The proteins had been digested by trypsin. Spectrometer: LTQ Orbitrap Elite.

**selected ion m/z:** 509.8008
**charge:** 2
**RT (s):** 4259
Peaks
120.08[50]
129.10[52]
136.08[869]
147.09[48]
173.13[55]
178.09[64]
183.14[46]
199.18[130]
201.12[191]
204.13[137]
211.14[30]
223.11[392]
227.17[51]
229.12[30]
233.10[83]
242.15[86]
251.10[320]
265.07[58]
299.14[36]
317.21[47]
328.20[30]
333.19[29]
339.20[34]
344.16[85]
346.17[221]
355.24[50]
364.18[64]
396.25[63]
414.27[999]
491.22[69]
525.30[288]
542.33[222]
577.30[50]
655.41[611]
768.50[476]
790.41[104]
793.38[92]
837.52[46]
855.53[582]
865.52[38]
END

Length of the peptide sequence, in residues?
It has 9 residues.

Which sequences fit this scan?
1) YSIIQPLGK	99%

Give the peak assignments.
ion	m/z
y2	204.13
y4	414.27
y5	542.33
y6	655.41
y7	768.50
y8	855.53
b2	251.10
y5-NH3	525.30
y8-H2O	837.52
b3-H2O	346.17
a2	223.11
int SI-CO	173.13
int SI	201.12
int PL	211.14
int II	227.17
int IQP	339.20
int IIQ	355.24
Imm-Y	136.08

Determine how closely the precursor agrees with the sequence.
Compared with the calculated m/z (509.8002), the error amounts to +1.1 ppm.

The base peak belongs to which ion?
The ion y4 accounts for m/z 414.27: the last 4 residues (PLGK), charge 1+.

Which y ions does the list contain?
y2, y4, y5, y6, y7 and y8.

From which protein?
RING-type domain-containing protein (POCTA_138.1.T1310135, A0A8S1XSB0, Paramecium octaurelia), residues 102 to 110 (other genes whose proteins hold it: 1).